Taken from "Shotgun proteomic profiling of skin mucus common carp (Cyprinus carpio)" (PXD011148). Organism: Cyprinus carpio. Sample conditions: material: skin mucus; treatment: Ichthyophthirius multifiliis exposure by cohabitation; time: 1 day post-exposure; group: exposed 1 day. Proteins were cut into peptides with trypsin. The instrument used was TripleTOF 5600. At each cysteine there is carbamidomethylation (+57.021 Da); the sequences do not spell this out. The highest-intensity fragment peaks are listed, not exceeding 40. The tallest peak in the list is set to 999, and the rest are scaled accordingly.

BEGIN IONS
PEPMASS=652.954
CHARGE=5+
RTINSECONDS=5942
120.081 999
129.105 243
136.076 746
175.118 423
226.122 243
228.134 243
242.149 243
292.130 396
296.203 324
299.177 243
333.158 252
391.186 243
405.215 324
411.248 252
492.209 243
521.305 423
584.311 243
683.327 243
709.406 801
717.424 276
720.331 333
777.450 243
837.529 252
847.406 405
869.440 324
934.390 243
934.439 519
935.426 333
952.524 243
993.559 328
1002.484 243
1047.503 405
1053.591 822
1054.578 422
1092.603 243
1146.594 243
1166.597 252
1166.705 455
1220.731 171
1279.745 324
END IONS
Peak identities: 175.118 -> y1 +R | 411.248 -> y3 +HV | 709.406 -> y6 +NAL | 952.524 -> y8 +DK | 1053.591 -> y9 +T | 1279.745 -> y11 +IL | 1054.578 -> y29^3 | 228.134 -> b3 +VGA | 1146.594 -> b22-NH3^2 | 129.105 -> a2 | 292.130 -> internal-GAY | 333.158 -> internal-NAF | 405.215 -> internal-GAYL | 120.081 -> F immonium | 136.076 -> Y immonium
Call: VGAYLPGAHEEVVDIVNAFILTDKNALHVR (prob. 90%)
Formula: C148H234N40O43; Explained intensity: 47%; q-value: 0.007; Order taken from the database: G2-A3, Y4-F19, D23-K24, N25-L27, H28-V29